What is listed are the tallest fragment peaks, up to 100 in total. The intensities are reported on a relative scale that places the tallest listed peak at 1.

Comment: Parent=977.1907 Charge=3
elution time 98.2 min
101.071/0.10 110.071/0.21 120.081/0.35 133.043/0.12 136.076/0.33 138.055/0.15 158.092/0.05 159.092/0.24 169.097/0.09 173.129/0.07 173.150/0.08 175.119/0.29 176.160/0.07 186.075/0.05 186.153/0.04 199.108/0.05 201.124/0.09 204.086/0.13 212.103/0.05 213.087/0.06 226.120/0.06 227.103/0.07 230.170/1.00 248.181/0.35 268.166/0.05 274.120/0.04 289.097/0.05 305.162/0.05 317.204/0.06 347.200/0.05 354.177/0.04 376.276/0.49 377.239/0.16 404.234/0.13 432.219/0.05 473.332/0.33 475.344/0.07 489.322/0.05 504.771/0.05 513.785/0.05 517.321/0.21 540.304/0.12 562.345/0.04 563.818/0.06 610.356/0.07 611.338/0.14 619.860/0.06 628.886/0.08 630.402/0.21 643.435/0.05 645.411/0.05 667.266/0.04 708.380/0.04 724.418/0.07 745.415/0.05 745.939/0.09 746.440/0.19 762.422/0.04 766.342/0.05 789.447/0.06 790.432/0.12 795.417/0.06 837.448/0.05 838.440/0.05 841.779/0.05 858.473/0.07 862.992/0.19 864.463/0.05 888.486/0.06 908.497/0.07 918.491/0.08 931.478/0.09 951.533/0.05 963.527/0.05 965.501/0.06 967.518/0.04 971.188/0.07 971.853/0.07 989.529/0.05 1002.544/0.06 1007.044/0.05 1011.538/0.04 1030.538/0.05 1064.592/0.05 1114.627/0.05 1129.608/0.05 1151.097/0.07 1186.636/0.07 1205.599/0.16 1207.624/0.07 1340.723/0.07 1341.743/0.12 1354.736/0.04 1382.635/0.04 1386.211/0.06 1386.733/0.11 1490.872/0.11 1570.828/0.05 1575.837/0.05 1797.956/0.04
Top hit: [TMT6plex]-SSLIC[Carbamidomethyl]QATDFSPK[TMT6plex]QISLSWFR
Conf.: almost certain, 99%
PTMs: a TMT 6/10/11-plex tag on the N-terminus, carbamidomethylation on C5 and a TMT 6/10/11-plex tag on K13
Elemental formula: C127[13C]8H211N31[15N]2O37S
Error: -2.4 ppm
Intensity explained: 39%
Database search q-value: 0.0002
Measured neutral mass: 2928.550 Da
Order not fixed by the main ion series: T8-D9, P12-Q14, L17-F20
What each peak is:
230.170 → intact tag
120.081 → imm(F)
175.119 → y1
159.092 → imm(W)
630.402 → b4
517.321 → b3
862.992 → y12 2+
1205.599 → b9
404.234 → b2
790.432 → b5
133.043 → imm(C(cam))
1490.872 → y10
101.071 → imm(Q)
745.939 → y10 2+
918.491 → b6
908.497 → y7
971.188 → p-H2O 3+
317.204 → b1
795.417 → y6
1002.544 → b14-H2O 2+
789.447 → y11 2+
158.092 → y1-NH3
489.322 → a3
305.162 → y2-NH3
989.529 → b7
708.380 → y5
1011.538 → b14 2+

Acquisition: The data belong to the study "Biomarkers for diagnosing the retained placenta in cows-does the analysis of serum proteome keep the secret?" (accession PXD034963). The sample was taken from Bos taurus. Experimental condition: material: serum; time: 12-24 h after calving; mixed groups: retained placenta and physiologic puerperium samples plus pooled internal standard. Proteolysis was carried out with trypsin. Acquisition instrument: Q Exactive.